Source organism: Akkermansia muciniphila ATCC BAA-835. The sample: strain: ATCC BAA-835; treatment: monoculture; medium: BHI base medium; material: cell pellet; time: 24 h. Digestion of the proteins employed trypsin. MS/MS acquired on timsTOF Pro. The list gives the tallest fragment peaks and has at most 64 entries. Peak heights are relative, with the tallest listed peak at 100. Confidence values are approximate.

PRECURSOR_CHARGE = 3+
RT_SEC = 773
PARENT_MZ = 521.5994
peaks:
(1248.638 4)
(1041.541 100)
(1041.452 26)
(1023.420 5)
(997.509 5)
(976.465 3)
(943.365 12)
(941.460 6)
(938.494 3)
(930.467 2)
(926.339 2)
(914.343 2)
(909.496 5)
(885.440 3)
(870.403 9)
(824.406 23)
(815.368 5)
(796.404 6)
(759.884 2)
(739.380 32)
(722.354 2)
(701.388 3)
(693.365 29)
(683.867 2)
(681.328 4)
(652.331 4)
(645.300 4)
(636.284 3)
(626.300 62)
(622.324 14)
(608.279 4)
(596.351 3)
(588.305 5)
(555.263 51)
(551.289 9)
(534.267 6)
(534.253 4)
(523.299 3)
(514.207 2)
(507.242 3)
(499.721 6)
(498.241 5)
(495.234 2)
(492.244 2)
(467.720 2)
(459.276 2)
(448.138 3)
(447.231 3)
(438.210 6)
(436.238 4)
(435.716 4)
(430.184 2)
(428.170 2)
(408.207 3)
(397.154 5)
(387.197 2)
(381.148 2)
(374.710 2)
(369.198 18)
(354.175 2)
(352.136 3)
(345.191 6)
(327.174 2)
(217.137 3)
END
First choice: ATHQLAAMLAGEGHR (99%)
Elemental formula: C65H107N23O20S
Calculated monoisotopic mass: 1561.7783 Da
Precursor error: -1.3 ppm
Share of listed intensity explained: 48%
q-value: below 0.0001
Protein match: Glycosyl transferase group 1 (Amuc_2083, B2UPC1)
Protein's organism: Akkermansia muciniphila
Precursor neutral mass: 1561.776 Da
Matched peaks: 626.30 y_6+, 555.26 y_5+, 739.38 y_7+, 693.37 b_7+, 824.41 b_8+, 369.20 y_3+, 622.32 b_6+, 551.29 b_5+, 534.27 b_5-NH3+, 941.46 y_9+, 438.21 b_4+, 498.24 y_4+, 435.72 y_8++, 523.30 a_5+, 381.15 GEGH internal, 722.35 y_7-NH3+